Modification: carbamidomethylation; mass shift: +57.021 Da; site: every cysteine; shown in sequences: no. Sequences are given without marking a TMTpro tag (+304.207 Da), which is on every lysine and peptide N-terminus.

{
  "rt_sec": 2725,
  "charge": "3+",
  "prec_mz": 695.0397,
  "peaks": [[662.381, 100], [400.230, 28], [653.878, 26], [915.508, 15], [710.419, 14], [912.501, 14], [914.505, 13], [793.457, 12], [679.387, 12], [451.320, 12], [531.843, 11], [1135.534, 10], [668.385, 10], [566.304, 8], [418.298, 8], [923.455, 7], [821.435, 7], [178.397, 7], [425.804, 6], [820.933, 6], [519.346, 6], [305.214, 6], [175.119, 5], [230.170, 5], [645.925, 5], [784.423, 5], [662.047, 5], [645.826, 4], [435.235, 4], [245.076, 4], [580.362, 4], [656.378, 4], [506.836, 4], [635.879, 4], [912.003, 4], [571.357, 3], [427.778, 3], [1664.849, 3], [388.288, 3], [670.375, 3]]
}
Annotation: 175.119: y1, 400.230: y4, 418.298: b1, 425.804: b2^2, 531.843: b4^2, 653.878: b6^2, 710.419: b7^2, 566.304: y6-H3PO4, 679.387: y7-H3PO4, 923.455: y9-H3PO4, 1135.534: y11-H3PO4, 784.423: y12-H3PO4^2, 793.457: b9-H3PO4^2, 662.381: precursor-H3PO4^3, 245.076: internal DE, 305.214: cleaved tag
Best candidate: IKPDEDLPS(ph)PGAR
Confidence in the match: confident, 99%
Mods: phosphorylation on S9
Formula: C76[13C]14H150N19[15N]4O30P
Calculated monoisotopic mass: 2082.1008 Da
Precursor mass error: -1.7 ppm
Intensity explained: 64%
Bond coverage: 7 of 12
Protein's organism: Homo sapiens
Observed mass: 2082.097 Da
Residues whose order the peaks leave open: P3-D4, E5-D6, P8-S9, P10-A12

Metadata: The sample was obtained from Homo sapiens. Sample details: extract: phosphopeptide enrichment (Fe-NTA). The digesting enzyme was trypsin. Fragmentation: HCD; instrument: Orbitrap Fusion Lumos.